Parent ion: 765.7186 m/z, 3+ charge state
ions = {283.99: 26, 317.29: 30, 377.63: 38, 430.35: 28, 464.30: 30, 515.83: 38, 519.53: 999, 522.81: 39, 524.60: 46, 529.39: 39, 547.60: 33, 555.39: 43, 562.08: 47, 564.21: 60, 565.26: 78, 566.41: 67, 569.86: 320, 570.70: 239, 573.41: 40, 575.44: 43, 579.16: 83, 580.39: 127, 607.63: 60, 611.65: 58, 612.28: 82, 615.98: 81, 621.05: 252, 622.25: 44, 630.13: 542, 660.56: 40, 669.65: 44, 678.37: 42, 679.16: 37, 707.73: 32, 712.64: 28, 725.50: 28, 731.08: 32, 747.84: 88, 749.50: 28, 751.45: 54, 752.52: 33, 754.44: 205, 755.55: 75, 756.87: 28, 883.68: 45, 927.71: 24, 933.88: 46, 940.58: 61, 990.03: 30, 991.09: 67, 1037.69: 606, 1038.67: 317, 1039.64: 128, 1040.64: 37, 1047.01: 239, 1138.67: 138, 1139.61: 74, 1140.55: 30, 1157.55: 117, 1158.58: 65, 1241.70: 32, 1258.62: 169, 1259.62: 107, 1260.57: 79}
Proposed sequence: IEGC(+57.02)HIC(+57.02)TSVTPGEPQVLLGK - 90%
Mods: carbamidomethylation on C4 and carbamidomethylation on C7; Mass error: -2.6 ppm; Intensity explained: 62%; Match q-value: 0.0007; Species: Mus musculus; Residues whose order the peaks leave open: I1-V10, G13-E14, P15-Q16, L19-K21
Ion assignments:
- 317.29: y3
- 430.35: y4
- 529.39: y5
- 754.44: y7
- 940.58: y9
- 1037.69: y10
- 519.53: y10^2
- 1138.67: y11
- 569.86: y11^2
- 1157.55: b10
- 1258.62: b11
- 630.13: b11^2
- 678.37: b12^2
- 621.05: b11-H2O^2
- 579.16: b10^2 or b5-H2O
- 755.55: y7+i
- 1038.67: y10+i
- 1158.58: b10+i
- 1259.62: b11+i

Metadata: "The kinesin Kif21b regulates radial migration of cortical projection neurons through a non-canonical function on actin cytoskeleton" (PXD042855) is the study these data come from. Organism(s): Mus musculus. Recorded for this sample: material: brain cortex; time: embryonic day 18. Peptides were produced with trypsin as the protease. For these measurements the instrument was Orbitrap Exploris 480 and fragmentation was done by CID. Fragment tolerance: 0.5 m/z.